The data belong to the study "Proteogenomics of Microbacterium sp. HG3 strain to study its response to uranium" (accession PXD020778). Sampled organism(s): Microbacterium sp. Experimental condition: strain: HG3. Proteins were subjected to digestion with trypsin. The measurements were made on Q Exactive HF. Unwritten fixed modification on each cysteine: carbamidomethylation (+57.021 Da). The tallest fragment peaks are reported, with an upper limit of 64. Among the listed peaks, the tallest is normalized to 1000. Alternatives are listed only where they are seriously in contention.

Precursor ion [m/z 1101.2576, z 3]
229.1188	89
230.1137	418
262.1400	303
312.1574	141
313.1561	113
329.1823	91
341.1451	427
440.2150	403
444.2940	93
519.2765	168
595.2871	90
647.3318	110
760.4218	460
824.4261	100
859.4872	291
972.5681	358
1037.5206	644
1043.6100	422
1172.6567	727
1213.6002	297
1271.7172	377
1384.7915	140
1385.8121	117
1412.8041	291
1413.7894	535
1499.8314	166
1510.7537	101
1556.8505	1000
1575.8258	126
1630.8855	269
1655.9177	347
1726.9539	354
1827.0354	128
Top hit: ELSIKHDVDPNEVVAVGDLVEALVLQKEDK, probability 99%
Modifications: none
Error: +1.7 ppm
Matched intensity: 71%
Bond coverage: 15 of 29
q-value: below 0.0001
Protein match: 30S ribosomal protein S1 (rpsA, A0ACD4B9M4)
Stretches of unproven order: E1-D9, P10-V14, K27-E28, D29-K30
Peak identities:
262.14 y2
519.28 y4
647.33 y5
760.42 y6
859.49 y7
972.57 y8
1043.61 y9
1172.66 y10
1271.72 y11
1384.79 y12
1499.83 y13
1556.85 y14
1655.92 y15
1726.95 y16
1037.52 b9
312.16 b3-H2O
229.12 internal-EV
341.15 internal-PNE
440.22 internal-PNEV